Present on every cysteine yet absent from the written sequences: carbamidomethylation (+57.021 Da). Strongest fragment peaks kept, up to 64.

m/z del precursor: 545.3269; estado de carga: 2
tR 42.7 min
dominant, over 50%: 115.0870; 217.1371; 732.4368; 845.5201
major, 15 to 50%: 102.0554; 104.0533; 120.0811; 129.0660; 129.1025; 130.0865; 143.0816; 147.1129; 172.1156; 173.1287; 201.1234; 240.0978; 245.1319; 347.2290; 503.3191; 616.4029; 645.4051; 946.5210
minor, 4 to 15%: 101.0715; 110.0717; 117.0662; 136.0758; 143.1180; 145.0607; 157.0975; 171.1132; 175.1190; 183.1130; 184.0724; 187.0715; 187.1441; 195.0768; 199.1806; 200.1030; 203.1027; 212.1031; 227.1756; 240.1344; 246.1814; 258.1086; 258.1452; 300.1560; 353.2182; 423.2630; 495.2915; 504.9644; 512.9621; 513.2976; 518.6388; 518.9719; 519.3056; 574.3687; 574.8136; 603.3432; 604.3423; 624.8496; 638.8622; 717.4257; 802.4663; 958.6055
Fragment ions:
| m/z | ion |
|---|---|
| 104.05 | Imm-M |
| 129.10 | y_1-H2O |
| 130.09 | y_1-NH3 |
| 147.11 | y_1 |
| 217.14 | a_2 |
| 245.13 | b_2 |
| 423.26 | y_8 2+ |
| 574.37 | y_5 |
| 645.41 | y_6 |
| 732.44 | y_7 |
| 845.52 | y_8 |
| 958.61 | y_9 |
Rank 1: MLLSAGRTIK
Confidence: very high
PTMs: none
Monoisotopic mass: 1088.6376 Da
Precursor mass error: +1.5 ppm
Matched intensity: 39%
Order not fixed by the main ion series: G6-I9
Probable second peptide in the scan: AAGSGELGVTVK [z=2] - b_2 143.08, b_3 200.10, y_2 246.18, y_3 347.23, y_5 503.32, y_6 616.40, y_8 802.47, y_10 946.52

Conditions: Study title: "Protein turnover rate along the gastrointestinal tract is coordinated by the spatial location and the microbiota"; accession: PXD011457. Species: Mus musculus. Experimental condition: fraction: SAX fraction pH 11. Enzymatic digestion was performed using trypsin. Dissociation method: HCD.